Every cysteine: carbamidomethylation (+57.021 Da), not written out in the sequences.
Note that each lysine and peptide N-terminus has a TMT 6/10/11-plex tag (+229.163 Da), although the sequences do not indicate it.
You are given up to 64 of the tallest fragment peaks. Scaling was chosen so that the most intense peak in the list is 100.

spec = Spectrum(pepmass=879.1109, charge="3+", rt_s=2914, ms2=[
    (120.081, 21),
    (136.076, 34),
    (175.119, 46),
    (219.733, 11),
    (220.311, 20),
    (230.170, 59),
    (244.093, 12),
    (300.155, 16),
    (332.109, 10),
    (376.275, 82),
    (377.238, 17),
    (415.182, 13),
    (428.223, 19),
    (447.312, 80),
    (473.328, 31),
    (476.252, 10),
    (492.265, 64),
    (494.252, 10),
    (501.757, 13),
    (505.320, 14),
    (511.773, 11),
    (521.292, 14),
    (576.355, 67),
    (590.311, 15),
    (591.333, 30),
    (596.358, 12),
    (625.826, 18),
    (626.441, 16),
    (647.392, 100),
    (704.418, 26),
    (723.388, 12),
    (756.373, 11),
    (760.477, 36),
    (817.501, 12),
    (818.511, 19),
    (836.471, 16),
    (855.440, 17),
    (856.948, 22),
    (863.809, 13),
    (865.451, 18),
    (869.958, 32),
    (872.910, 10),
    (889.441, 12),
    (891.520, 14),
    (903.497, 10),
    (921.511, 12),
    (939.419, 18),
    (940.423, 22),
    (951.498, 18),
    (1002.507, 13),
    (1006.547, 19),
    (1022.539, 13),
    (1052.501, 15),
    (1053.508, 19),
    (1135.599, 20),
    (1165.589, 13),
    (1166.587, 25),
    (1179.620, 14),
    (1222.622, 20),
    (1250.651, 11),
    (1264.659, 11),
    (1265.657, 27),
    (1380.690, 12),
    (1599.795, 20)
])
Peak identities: 376.275 y1, 447.312 y2, 576.355 y3, 647.392 y4, 760.477 y5, 891.520 y6, 1006.547 y7, 1222.622 y9, 521.292 b3, 723.388 b5, 836.471 b6, 951.498 b7, 1022.539 b8, 1250.651 b10, 300.155 int. IDA, 332.109 int. SED, 415.182 int. DALD, 136.076 immonium Y, 230.170 whole tag
Suggested sequence: AGYTTIDALDYSEDMLAEAK
P(correct): 0.99
Elemental formula: C110[13C]8H185N23[15N]2O40S | Monoisotopic mass: 2634.3140 Da | Precursor mass error: -1.2 ppm | Share of listed intensity explained: 43% | Backbone bonds with an ion: 14 of 19 | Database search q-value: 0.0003 | Observed mass: 2634.311 Da | Order taken from the database: A1-Y3, L9-D10, S12-E13
Likely also present: FDVIIGGMSTTTER, 2+, precursor 878.46. Ions: 175.119 y1, 492.265 b2, 591.333 b3, 704.418 b4, 817.501 b5, 939.419 y9, 1052.501 y10, 1165.589 y11, 1264.659 y12

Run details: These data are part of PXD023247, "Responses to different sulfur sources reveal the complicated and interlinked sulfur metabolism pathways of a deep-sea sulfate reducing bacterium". The sample was obtained from Oceanidesulfovibrio marinus. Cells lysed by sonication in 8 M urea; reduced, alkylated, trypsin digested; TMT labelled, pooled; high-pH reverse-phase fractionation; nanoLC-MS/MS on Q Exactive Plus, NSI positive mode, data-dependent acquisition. Recorded for this sample: run type: fraction series; strain: CS1; material: cells. The protein sample was treated with trypsin for digestion. Instrument = Q Exactive Plus; fragmentation = HCD.